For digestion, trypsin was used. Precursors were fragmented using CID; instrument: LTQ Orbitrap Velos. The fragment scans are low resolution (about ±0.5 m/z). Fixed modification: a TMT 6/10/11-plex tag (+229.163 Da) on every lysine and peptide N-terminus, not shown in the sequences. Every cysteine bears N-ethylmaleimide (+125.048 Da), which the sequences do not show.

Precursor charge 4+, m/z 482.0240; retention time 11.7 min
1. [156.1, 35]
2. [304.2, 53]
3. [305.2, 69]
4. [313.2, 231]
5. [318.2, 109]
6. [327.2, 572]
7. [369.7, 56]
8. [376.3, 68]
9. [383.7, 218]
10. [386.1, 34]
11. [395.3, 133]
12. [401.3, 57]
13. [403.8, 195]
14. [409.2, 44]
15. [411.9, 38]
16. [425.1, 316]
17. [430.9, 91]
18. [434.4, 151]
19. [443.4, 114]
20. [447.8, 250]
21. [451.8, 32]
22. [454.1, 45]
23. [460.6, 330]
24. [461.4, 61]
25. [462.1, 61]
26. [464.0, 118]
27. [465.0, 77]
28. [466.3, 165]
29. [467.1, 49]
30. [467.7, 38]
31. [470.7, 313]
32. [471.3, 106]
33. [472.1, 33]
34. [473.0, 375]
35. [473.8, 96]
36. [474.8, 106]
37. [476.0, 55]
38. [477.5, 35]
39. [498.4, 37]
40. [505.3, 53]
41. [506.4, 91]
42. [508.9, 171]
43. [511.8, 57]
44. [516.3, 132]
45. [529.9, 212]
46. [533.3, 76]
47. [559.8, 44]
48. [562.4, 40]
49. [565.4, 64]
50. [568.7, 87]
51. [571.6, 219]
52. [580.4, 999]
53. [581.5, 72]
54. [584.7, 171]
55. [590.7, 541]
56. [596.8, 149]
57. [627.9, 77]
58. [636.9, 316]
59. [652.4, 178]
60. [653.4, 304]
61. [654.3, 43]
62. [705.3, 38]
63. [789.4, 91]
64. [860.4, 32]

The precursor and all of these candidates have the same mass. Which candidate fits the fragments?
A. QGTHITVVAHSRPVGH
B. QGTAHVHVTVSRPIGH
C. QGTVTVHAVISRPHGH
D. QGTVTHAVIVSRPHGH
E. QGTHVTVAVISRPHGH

Candidate A. Counting the matched b and y ions gives 25 for A, 10 for B, 9 for C, 12 for D and 13 for E.

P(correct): 0.99
Peak annotations:
- 156.1: y1
- 409.2: y4
- 565.4: y5
- 652.4: y6
- 789.4: y7
- 395.3: y7++
- 860.4: y8
- 430.9: y8++
- 529.9: y10++
- 580.4: y11++
- 636.9: y12++
- 425.1: y12+++
- 470.7: y13+++
- 516.3: b3
- 653.4: b4
- 383.7: b5++
- 434.4: b6++
- 568.7: b9++
- 506.4: b12+++
- 590.7: b15+++
- 327.2: b4++ or y6++
- 654.3: b4 isotope